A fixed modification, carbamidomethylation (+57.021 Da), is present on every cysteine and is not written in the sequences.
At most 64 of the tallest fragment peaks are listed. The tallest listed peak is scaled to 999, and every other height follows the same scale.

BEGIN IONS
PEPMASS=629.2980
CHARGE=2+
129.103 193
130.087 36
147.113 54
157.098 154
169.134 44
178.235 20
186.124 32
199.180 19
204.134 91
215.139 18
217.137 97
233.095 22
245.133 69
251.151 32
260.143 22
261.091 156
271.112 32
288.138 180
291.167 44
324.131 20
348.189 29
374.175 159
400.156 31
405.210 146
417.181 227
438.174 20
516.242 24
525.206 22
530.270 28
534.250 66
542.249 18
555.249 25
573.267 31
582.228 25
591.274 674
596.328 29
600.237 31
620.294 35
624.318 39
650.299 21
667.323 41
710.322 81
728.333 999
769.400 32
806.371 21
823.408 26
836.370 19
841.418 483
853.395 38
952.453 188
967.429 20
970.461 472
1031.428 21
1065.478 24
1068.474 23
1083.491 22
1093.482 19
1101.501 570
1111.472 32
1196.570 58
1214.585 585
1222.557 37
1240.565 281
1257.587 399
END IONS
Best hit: (+43.01)-LMELHGEGGSGK
Probability: 0.80
Also possible: nothing close
Peaks accounted for:
y1	147.113
y2	204.134
y3	291.167
y4	348.189
y5	405.210
y6	534.250
y7	591.274
y8	728.333
y9	841.418
y10	970.461
y11	1101.501
b1	157.098
b2	288.138
b3	417.181
b4	530.270
b5	667.323
b7	853.395
b9	967.429
y1-NH3	130.087
y2-H2O	186.124
y6-H2O	516.242
y7-H2O	573.267
y8-H2O	710.322
y9-H2O	823.408
y10-H2O	952.453
y11-H2O	1083.491
y11-H2O++	542.249
b11-H2O	1093.482
a1	129.103
a2	260.143
precursor-H2O++	620.294
precursor	1257.587
internal ME-CO	233.095
internal LH	251.151
internal ME	261.091
internal HGE	324.131
internal MEL	374.175

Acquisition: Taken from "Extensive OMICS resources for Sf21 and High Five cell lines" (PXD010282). The study covers Spodoptera frugiperda and Trichoplusia ni. Sample details: strain: High Five; material: cells; extract: tryptic peptides, high pH reversed-phase prefractionated; method: MaxQuant Andromeda peak list, HCD FTMS. Digestion of the proteins employed trypsin. The software merged each recognised isotope cluster into one peak at charge 1.